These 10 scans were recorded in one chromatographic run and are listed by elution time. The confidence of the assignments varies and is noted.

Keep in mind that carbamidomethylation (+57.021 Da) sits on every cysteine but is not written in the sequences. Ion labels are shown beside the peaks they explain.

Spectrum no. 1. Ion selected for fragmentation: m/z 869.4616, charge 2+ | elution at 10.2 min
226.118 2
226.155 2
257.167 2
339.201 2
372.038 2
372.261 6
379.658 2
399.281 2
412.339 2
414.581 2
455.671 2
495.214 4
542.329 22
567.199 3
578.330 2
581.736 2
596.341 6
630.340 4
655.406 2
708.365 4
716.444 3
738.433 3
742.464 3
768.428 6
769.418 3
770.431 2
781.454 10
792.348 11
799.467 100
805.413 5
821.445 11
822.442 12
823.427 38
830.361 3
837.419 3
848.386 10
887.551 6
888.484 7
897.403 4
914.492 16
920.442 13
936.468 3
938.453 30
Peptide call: no reliable match

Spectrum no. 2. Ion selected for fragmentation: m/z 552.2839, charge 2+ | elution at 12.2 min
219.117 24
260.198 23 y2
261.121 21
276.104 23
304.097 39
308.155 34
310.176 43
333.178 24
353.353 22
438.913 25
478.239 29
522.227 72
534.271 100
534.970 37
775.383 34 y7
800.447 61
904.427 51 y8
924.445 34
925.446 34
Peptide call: AKEGEEEALK [likely]

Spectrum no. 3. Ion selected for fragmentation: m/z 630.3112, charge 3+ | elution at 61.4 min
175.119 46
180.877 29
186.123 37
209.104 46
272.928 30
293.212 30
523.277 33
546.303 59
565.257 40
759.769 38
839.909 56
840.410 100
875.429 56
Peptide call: no reliable match

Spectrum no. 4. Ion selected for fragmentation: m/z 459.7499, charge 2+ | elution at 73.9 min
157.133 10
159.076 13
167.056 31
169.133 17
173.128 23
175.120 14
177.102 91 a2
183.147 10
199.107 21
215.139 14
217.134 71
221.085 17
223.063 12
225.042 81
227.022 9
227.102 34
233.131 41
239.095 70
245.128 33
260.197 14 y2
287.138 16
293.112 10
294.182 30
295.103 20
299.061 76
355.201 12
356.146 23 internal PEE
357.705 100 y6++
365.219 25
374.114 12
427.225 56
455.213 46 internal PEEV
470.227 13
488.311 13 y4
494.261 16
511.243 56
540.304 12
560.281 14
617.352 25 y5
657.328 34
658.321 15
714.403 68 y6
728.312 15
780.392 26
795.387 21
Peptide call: GFPEEVIK [likely]

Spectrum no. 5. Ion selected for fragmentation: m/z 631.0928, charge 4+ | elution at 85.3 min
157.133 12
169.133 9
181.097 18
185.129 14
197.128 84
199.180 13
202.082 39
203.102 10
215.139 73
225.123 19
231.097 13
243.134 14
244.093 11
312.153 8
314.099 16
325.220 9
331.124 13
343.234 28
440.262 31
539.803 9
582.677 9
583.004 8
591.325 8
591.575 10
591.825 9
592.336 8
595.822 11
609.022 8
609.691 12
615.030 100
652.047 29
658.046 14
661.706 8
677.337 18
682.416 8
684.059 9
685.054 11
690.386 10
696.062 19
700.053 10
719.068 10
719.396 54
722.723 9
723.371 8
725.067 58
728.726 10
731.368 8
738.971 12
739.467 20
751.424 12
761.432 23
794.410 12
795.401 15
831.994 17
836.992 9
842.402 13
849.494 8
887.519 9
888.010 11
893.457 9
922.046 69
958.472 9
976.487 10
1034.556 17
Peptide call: no peptide assigned

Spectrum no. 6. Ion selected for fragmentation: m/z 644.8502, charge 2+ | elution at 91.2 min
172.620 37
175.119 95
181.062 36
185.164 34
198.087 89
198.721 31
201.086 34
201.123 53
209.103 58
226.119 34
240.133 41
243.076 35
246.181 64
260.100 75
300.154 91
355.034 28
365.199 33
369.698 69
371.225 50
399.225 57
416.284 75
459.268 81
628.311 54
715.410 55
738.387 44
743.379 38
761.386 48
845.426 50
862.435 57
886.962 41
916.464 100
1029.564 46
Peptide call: unknown

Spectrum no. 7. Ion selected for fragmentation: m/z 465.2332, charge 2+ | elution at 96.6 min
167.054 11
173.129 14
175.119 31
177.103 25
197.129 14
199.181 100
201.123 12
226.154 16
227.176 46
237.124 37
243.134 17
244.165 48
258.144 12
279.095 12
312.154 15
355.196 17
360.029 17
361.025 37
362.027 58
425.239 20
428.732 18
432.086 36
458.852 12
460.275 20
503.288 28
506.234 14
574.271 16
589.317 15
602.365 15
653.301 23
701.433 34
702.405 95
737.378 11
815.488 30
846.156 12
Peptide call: none found

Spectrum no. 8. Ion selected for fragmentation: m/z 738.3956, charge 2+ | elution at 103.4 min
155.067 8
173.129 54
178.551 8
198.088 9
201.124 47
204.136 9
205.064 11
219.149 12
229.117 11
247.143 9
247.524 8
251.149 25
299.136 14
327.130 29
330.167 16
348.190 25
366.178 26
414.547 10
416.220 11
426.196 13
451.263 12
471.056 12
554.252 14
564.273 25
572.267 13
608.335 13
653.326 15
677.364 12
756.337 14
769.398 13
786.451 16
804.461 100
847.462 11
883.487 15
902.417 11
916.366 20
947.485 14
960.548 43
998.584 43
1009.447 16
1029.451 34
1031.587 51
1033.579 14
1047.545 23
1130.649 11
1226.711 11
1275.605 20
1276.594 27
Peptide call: unidentified
A peptide near this m/z would explain some peaks: GGTEVAGVPVFNTVK [z=2] - 572.27 [b7]; 804.46 [y7]; 960.55 [y9]; 1031.59 [y10]; 1130.65 [y11]

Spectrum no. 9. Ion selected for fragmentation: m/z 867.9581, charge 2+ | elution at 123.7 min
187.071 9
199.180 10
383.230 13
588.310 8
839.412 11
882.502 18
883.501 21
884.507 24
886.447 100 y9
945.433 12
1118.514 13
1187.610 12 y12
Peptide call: SLIFSTSLPPSVCAGAK [toss-up]

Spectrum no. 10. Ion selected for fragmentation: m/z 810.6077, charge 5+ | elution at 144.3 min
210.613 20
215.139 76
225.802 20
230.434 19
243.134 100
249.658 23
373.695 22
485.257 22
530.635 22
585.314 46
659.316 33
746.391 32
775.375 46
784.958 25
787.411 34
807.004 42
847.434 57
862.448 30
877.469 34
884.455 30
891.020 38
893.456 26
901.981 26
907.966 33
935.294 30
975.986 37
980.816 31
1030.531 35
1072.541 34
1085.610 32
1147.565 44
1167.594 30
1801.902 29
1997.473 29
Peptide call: no reliable match

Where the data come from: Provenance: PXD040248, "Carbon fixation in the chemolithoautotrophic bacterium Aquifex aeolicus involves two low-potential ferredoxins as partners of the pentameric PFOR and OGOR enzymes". The sample was obtained from Aquifex aeolicus. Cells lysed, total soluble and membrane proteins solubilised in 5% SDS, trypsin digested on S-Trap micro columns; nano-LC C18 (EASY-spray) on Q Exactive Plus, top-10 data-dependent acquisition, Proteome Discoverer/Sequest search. Recorded for this sample: strain: VF5; material: cells; medium: SME mineral medium with H2/CO2 and thiosulfate; time: late exponential phase; extract: soluble fraction. Digestion enzyme: trypsin. Peptide fragmentation: HCD.